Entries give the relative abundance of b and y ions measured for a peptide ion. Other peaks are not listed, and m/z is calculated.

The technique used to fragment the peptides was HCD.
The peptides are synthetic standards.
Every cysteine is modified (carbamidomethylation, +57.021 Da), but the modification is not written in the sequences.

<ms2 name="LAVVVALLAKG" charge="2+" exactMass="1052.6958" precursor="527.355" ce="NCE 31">
<mz_array>185.128 204.134 275.171 284.197 336.226 383.265 388.255 435.295 482.334 501.340 553.371 572.377 666.455 671.445 770.513 869.582 940.619</mz_array>
<intensity_array>100 12 14 66 4 28 16 3 10 13 8 36 11 79 69 51 20</intensity_array>
<annotation>"b2" "y2" "y3" "b3" "y7^2" "b4" "y4" "y9^2" "b5" "y5" "b6" "y6" "b7" "y7" "y8" "y9" "y10"</annotation>
</ms2>

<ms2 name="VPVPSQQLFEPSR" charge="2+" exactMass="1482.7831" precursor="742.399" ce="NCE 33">
<mz_array>175.119 197.128 296.197 359.204 393.250 488.246 502.762 594.804 635.315 644.338 692.865 748.399 876.457 1004.516 1091.548 1125.594 1188.601 1287.669 1384.722</mz_array>
<intensity_array>3 62 13 21 2 8 1 57 16 6 6 11 11 6 14 1 100 14 3</intensity_array>
<annotation>"y1" "b2" "b3" "y3" "b4" "y4" "y8^2" "y10^2" "y5" "y11^2" "y12^2" "y6" "y7" "y8" "y9" "b10" "y10" "y11" "y12"</annotation>
</ms2>

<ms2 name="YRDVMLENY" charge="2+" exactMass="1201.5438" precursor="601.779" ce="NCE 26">
<mz_array>182.081 296.124 320.172 389.699 425.167 435.199 454.221 511.242 534.267 538.251 665.308 778.392 907.434 1021.477 1039.488</mz_array>
<intensity_array>29 33 2 4 5 3 6 3 12 2 56 74 100 45 2</intensity_array>
<annotation>"y1" "y2" "b2" "b6^2" "y3" "b3" "b7^2" "b8^2" "b4" "y4" "b5" "b6" "b7" "b8" "y8"</annotation>
</ms2>

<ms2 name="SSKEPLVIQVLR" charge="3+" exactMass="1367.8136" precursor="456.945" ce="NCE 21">
<mz_array>175.119 258.169 265.134 288.203 303.166 314.711 321.676 364.245 371.211 387.271 427.753 432.209 491.782 515.330 529.262 597.882 628.414 642.346 727.482 741.414 854.498 982.557</mz_array>
<intensity_array>4 5 3 12 1 41 7 6 18 37 12 4 7 100 8 2 71 60 17 90 8 2</intensity_array>
<annotation>"y1" "y4^2" "b5^2" "y2" "b3" "y5^2" "b6^2" "y6^2" "b7^2" "y3" "b8^2" "b4" "b9^2" "y4" "b5" "y10^2" "y5" "b6" "y6" "b7" "b8" "b9"</annotation>
</ms2>

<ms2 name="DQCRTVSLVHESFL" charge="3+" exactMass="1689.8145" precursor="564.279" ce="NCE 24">
<mz_array>132.102 244.093 279.170 280.616 331.140 380.674 424.190 466.248 480.732 566.306 598.796 632.304 644.356 661.272 663.317 706.833 724.372 731.372 760.341 780.367 844.456 847.373 931.488 1059.525</mz_array>
<intensity_array>89 18 14 1 14 16 8 5 2 4 11 7 5 12 24 89 45 13 12 100 8 4 37 4</intensity_array>
<annotation>"y1" "b2" "y2" "b4^2" "b5^2" "b6^2" "b7^2" "y8^2" "b8^2" "y10^2" "b10^2" "y5" "y11^2" "b5" "b11^2" "b12^2" "y12^2" "y6" "b6" "b13^2" "y7" "b7" "y8" "b9"</annotation>
</ms2>

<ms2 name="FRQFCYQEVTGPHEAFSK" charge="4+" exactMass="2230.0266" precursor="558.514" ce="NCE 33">
<mz_array>147.113 234.145 290.156 304.177 359.680 370.171 381.213 401.200 408.206 432.235 436.717 452.250 487.241 536.775 579.304 581.293 601.296 665.325 718.352 739.334 746.857 815.405 872.426 902.398 973.474 1072.542 1201.585</mz_array>
<intensity_array>58 41 17 18 13 18 18 6 34 39 28 24 88 41 81 25 53 14 20 100 9 32 50 32 62 12 9</intensity_array>
<annotation>"y1" "y2" "b4^2" "b2" "y6^2" "b5^2" "y3" "y11^3" "y7^2" "b3" "y8^2" "y4" "y9^2" "y10^2" "b4" "y5" "y11^2" "y12^2" "y6" "b5" "y13^2" "y7" "y8" "b6" "y9" "y10" "y11"</annotation>
</ms2>

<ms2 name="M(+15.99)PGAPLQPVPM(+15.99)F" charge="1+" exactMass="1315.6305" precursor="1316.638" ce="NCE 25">
<mz_array>245.095 373.154 410.174 470.207 583.291 606.296 711.349 734.354 808.402 907.471 944.491 1015.528 1072.550 1169.602</mz_array>
<intensity_array>5 14 82 2 11 69 77 18 3 100 58 9 20 5</intensity_array>
<annotation>"b2" "b4" "y3" "b5" "b6" "y5" "b7" "y6" "b8" "b9" "y8" "y9" "y10" "y11"</annotation>
</ms2>